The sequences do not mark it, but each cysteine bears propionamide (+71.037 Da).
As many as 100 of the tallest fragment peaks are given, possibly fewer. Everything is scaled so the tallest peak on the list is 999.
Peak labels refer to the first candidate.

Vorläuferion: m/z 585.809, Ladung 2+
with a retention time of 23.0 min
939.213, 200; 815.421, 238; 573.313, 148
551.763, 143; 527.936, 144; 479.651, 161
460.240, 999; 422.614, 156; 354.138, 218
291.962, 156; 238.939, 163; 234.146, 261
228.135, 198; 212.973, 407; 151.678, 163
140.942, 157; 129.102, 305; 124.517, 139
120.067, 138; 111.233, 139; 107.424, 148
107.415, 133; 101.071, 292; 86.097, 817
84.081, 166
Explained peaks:
m/z 234.15: y2 +SK
m/z 460.24: y4 +PE
m/z 573.31: y5 +L
m/z 815.42: y7 +NQ
m/z 228.14: b2 +LN
m/z 129.10: y1-H2O
m/z 84.08: Imm-K-NH3
m/z 86.10: Imm-L/I
m/z 101.07: Imm-Q
Proposed sequence: LNQNQLPESK
Confidence: confident
Modified residues: none; Chemical formula: C49H83N15O18; Monoisotopic mass: 1169.6041 Da; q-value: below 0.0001; From protein: 28S rRNA (uridine-N(3))-methyltransferase (SPOUT1, F1MXD0); Protein's organism: Bos taurus

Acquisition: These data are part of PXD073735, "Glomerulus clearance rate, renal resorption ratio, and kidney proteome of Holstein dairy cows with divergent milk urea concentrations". The biological material was derived from Bos taurus. Sample details: strain: German Holstein; material: kidney cortex and medulla; medium: total mixed ration, 15% crude protein. The peptides come from proteins digested with trypsin. These spectra were measured on Q Exactive HF.